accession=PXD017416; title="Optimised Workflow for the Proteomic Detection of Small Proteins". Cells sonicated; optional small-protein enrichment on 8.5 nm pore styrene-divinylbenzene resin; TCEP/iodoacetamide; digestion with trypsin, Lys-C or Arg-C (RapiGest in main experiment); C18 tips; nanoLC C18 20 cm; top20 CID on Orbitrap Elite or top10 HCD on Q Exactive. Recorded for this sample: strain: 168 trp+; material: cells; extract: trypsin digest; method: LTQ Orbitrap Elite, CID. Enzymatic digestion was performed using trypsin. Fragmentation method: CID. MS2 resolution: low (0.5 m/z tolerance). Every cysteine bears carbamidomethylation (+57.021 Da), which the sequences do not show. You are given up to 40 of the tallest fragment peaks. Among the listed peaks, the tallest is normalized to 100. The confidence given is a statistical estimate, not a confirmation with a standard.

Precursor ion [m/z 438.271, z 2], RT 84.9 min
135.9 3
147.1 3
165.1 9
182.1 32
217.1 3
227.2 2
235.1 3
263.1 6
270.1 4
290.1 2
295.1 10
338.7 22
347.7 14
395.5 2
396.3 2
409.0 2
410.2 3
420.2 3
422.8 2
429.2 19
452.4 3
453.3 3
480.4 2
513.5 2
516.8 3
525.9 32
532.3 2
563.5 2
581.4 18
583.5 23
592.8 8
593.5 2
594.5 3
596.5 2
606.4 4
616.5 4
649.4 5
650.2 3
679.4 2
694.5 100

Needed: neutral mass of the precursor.
Computed: 874.527 Da. Method: (m/z − 1.00728) × 2.

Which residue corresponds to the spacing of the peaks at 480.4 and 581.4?
Taking the difference yields 101.0, in agreement with threonine (T), residue mass 101.0.

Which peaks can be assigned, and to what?
y1+ at 182.1, y2+ at 295.1, y3+ at 396.3, y5+ at 606.4, b2+ at 270.1, b4+ at 480.4, b5+ at 581.4, b6+ at 694.5, b6++ at 347.7, y1-NH3+ at 165.1, b6-H2O++ at 338.7, a4+ at 452.4, parent-H2O++ at 429.2, imm. Y at 135.9

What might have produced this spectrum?
RLPLTLY (confidence 0.95)

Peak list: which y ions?
y1, y2, y3 and y5.